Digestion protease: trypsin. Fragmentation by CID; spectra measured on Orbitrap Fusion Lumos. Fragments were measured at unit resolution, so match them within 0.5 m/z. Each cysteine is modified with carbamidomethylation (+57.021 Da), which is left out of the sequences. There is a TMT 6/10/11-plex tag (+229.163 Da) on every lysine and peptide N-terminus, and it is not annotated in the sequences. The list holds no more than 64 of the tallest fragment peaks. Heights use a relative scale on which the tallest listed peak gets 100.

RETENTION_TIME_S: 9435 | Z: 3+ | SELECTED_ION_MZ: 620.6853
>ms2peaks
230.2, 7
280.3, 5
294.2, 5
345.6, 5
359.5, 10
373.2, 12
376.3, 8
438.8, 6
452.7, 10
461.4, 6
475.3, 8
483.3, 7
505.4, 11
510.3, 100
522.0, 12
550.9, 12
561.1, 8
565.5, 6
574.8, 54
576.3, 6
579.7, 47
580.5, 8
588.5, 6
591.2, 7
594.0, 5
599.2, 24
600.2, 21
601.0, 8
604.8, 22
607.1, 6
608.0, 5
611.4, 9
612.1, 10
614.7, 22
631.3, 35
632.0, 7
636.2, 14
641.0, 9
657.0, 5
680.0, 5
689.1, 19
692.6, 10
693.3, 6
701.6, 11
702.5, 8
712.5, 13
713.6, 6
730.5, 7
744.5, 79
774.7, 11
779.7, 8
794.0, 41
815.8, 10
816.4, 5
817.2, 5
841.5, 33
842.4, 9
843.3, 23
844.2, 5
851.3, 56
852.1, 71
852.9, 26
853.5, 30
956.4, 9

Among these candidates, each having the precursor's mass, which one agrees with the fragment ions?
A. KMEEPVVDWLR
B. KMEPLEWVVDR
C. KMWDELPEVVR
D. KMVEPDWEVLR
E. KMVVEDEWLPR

KMWDELPEVVR, candidate C. How many b and y ions does each candidate match? 4 for A, 4 for B, 15 for C, 7 for D and 7 for E.

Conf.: secure
Fragment ions:
ion	m/z
b1++	294.2
y3	373.2
b3++	452.7
b4++	510.3
b5++	574.8
y5	599.2
b6++	631.3
b7++	680.0
y6	712.5
y6 isotope	713.6
b8++	744.5
b9++	794.0
y7	841.5
y7 isotope	842.4
y8	956.4